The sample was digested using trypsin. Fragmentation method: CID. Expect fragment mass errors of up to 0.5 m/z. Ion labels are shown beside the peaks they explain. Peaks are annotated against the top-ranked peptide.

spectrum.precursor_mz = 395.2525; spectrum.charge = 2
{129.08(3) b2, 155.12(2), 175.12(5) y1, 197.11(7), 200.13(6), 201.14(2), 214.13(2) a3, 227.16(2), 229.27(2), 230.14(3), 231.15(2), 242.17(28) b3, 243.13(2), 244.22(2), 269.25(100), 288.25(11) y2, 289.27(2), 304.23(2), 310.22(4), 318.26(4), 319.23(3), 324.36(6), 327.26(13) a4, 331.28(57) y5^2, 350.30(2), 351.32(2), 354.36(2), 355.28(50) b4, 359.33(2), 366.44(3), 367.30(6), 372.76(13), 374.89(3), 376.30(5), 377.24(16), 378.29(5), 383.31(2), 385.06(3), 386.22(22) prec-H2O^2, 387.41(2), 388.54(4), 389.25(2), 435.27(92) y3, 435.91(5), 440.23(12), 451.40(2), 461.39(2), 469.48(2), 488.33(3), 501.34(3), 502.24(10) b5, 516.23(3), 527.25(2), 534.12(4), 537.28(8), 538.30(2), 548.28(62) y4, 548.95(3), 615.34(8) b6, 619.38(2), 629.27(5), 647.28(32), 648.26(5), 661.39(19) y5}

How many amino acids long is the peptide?
The peptide is 7 residues long.

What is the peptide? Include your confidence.
* GALLFLR [99%]

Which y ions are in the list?
y1, y2, y3, y4 and y5.

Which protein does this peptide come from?
Solute carrier family 25 member 42 (A0A8W8P0B1), residues 125 to 131 (other genes whose proteins hold it: 3).

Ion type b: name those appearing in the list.
b2, b3, b4, b5 and b6.

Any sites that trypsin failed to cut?
Zero missed sites.